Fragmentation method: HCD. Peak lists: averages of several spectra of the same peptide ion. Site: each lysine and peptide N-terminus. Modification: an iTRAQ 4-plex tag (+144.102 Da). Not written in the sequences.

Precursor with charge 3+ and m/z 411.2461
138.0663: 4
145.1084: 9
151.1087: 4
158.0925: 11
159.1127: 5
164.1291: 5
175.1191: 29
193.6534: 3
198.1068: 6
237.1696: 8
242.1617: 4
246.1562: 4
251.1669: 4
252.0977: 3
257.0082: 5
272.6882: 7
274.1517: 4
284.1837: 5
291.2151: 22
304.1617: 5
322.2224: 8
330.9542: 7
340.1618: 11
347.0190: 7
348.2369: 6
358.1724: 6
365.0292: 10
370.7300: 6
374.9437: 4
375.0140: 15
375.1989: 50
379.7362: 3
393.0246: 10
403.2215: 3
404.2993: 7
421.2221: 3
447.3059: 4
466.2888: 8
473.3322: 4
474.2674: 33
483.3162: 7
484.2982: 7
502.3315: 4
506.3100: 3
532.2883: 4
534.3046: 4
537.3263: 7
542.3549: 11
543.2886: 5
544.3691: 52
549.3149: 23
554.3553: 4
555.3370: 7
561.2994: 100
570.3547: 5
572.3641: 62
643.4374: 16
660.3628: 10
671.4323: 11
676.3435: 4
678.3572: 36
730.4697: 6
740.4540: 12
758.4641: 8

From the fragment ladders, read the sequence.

Precursor m/z 411.2461, charge 3+, neutral mass 1230.716 Da.

The y ions, taken from the C-terminus, build up from water plus a proton (19.018):
y1 175.1191: +156.1013 = R
y2 304.1617: +129.0426 = E
y3 375.1989: +71.0372 = A
y4 474.2674: +99.0685 = V
y5 561.2994: +87.0320 = S
y6 660.3628: +99.0634 = V
End of the y ladder to MH+: 571.36 = a stretch of undetermined residues

Starting from a proton (1.007), the b series reads from the N-terminus:
b 572.3641: +571.3568 = a stretch of undetermined residues
b 671.4323: +99.0682 = V
b 758.4641: +87.0318 = S

Sequence with mass gaps: [gap 571.3568]VSVAER.

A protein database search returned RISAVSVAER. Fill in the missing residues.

The gap of 571.3568 is [+144.1021]-RISA, calculated 571.356.
Calculated mass 1230.717 Da; observed 1230.716 Da.

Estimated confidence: 0.99
Peak annotations: 145.1084 whole tag, 151.1087 b1^2+, 158.0925 y1-17, 175.1191 y1, 242.1617 b3-18^2+, 251.1669 b3^2+, 304.1617 y2, 358.1724 y3-17, 370.7300 b6-18^2+, 375.1989 y3, 379.7362 b6^2+, 473.3322 a3, 474.2674 y4, 483.3162 b3-18, 484.2982 b3-17, 543.2886 y5-18, 544.3691 a4, 554.3553 b4-18, 555.3370 b4-17, 561.2994 y5, 572.3641 b4, 643.4374 a5, 660.3628 y6, 671.4323 b5, 730.4697 a6, 740.4540 b6-18, 758.4641 b6